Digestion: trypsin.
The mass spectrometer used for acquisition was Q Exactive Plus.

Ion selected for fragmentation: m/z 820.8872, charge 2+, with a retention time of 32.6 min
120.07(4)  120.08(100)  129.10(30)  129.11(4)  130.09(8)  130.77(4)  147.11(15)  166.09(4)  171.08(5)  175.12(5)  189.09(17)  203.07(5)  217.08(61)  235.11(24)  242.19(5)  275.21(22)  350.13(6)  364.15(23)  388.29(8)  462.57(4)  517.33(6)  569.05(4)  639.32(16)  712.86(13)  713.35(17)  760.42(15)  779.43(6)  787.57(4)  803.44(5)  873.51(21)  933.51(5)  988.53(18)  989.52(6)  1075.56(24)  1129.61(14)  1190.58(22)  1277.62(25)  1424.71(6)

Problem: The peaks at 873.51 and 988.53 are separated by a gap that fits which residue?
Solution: The spacing of 115.02 matches aspartate (D), whose residue mass is 115.03.

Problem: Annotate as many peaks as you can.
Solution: y(1) +K at 147.11; y(2) +K at 275.21; y(3) +I at 388.29; y(4) +E at 517.33; y(6) +NE at 760.42; y(7) +L at 873.51; y(8) +D at 988.53; y(9) +S at 1075.56; y(10) +D at 1190.58; y(11) +S at 1277.62; y(11)^2+ at 639.32; y(12) +F at 1424.71; y(12)^2+ at 712.86; b(2) +TD at 217.08; b(3) +F at 364.15; y(1)-H2O at 129.10; y(1)-NH3 at 130.09; a(2) at 189.09; internal-SD at 203.07; internal-FS at 235.11; internal-IK at 242.19; internal-DFS at 350.13; immonium F at 120.08; y(12)^2+ iso1 at 713.35

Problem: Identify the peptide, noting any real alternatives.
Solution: TDFSDSDLNEEIKK
How sure: secure
Not ruled out: nothing close